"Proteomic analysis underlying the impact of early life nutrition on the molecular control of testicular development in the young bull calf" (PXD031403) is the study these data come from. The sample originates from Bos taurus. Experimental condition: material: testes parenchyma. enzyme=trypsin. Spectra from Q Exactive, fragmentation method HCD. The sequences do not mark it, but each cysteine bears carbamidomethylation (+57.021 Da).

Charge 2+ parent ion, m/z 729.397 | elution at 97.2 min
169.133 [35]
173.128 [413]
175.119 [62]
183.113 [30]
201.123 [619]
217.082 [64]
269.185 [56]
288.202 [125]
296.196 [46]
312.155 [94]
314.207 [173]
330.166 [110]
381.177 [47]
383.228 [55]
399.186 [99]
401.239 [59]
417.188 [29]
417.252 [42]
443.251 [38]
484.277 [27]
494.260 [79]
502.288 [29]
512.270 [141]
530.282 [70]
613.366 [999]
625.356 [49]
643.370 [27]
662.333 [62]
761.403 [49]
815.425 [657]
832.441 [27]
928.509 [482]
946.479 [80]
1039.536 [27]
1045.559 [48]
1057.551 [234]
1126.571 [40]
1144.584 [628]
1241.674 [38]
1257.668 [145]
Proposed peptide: SLLSELSDPVELR
Assignment confidence: secure, 99%
Next best: n/a
Mods: none
Chemical formula: C63H108N16O23
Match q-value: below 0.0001
Organism: Bos taurus
Neutral mass: 1456.779 Da
Order not fixed by the main ion series: S1-L2, S7-D8, P9-E11
Peak labels: [(613.366, "y5+"), (815.425, "y7+"), (1144.584, "y10+"), (201.123, "b2+"), (928.509, "y8+"), (173.128, "a2+"), (1057.551, "y9+"), (314.207, "b3+"), (1257.668, "y11+"), (512.270, "b5-H2O+"), (288.202, "y2+"), (330.166, "internal LSE"), (399.186, "internal SDPV"), (312.155, "internal DPV"), (530.282, "b5+"), (217.082, "internal SE"), (175.119, "y1+"), (401.239, "b4+"), (383.228, "b4-H2O+"), (625.356, "b6-H2O+"), (296.196, "b3-H2O+"), (1126.571, "y10-H2O+"), (443.251, "internal LLSE"), (183.113, "b2-H2O+"), (502.288, "a5+"), (1039.536, "y9-H2O+"), (643.370, "b6+")]